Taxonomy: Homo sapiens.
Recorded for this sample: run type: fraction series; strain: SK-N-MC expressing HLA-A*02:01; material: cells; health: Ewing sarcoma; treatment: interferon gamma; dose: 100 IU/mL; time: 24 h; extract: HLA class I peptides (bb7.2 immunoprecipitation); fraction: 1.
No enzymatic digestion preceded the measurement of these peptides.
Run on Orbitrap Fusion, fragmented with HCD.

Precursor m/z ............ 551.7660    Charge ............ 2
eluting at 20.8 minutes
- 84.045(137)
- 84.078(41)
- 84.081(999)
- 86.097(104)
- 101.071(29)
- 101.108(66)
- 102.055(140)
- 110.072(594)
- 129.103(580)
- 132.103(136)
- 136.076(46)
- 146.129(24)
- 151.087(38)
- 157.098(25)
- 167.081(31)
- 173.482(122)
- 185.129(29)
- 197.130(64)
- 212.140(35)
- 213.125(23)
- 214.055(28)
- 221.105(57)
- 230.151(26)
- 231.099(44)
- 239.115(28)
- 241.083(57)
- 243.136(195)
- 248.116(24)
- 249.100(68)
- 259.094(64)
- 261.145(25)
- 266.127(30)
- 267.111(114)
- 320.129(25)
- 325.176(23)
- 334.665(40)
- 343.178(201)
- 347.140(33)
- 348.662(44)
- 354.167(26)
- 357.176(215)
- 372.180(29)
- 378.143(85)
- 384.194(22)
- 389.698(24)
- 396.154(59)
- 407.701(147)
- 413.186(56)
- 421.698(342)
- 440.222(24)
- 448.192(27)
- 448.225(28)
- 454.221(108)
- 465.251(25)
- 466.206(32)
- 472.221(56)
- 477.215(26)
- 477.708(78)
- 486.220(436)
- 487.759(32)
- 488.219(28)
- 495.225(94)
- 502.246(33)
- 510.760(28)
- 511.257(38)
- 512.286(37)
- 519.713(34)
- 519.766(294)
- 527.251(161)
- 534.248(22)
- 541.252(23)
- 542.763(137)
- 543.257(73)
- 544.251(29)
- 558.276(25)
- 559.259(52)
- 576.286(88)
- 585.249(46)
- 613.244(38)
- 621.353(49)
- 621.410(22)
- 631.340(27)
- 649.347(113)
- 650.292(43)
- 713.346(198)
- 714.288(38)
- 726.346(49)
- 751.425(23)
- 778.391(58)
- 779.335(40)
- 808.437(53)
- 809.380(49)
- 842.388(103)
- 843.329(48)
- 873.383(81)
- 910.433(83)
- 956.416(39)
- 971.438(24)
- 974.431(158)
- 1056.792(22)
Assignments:
mz,ion
132.103,y1
261.145,y2
527.251,y4
726.346,y6
873.383,y7
974.431,y8
230.151,b2
448.225,b4
576.286,b5
713.346,b6
357.176,b6++
842.388,b7
421.698,b7++
971.438,b8
486.220,b8++
243.136,y2-H2O
372.180,y3-H2O
809.380,y7-CH4SO
910.433,y8-CH4SO
956.416,y8-H2O
212.140,b2-H2O
213.125,b2-NH3
512.286,b5-CH4SO
558.276,b5-H2O
559.259,b5-NH3
649.347,b6-CH4SO
348.662,b6-NH3++
778.391,b7-CH4SO
413.186,b7-NH3++
477.215,b8-H2O++
477.708,b8-NH3++
101.108,a1
519.766,p-CH4SO++
542.763,p-H2O++
543.257,p-NH3++
231.099,int. EE-CO
239.115,int. HE-CO
241.083,int. EE-H2O
249.100,int. HE-H2O
259.094,int. EE
266.127,int. QH
267.111,int. HE
320.129,int. TM(ox)A
347.140,int. M(ox)AQ
378.143,int. HEE-H2O
396.154,int. HEE
448.192,int. TM(ox)AQ
466.206,int. AQHE
84.045,imm(E-H2O)
84.081,imm(K-NH3)
86.097,imm(L/I)
101.071,imm(Q)
102.055,imm(E)
110.072,imm(H)
Putative IDs:
1. KTM(ox)AQHEEL | 0.99
Modifications: oxidation on M3
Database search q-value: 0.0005
From protein: Nucleoprotein TPR (TPR, P12270)
Residues: 1254-1262
Taxon: Homo sapiens
Observed mass: 1101.517 Da